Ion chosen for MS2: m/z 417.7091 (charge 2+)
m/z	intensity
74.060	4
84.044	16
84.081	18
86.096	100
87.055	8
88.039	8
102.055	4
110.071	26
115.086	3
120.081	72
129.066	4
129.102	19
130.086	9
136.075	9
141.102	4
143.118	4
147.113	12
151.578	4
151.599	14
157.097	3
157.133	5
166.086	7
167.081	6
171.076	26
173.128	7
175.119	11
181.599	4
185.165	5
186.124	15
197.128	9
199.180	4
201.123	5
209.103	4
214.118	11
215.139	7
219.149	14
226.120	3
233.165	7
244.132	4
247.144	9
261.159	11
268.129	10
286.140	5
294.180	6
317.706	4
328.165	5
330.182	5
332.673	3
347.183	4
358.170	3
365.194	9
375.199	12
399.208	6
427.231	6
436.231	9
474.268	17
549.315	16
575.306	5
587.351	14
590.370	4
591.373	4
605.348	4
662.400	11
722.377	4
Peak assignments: nothing assigned
Match: unassigned
Precursor neutral mass: 833.404 Da

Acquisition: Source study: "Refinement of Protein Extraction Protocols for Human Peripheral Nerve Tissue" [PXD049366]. Sample: Homo sapiens. The sample: material: sural nerve tissue, fresh frozen; extract: RIPA buffer then 8 M urea, Bullet Blender; dose: 10000 µg tissue. The sample was digested using trypsin. The fragmentation method was HCD, and the measurements were made on Orbitrap Eclipse.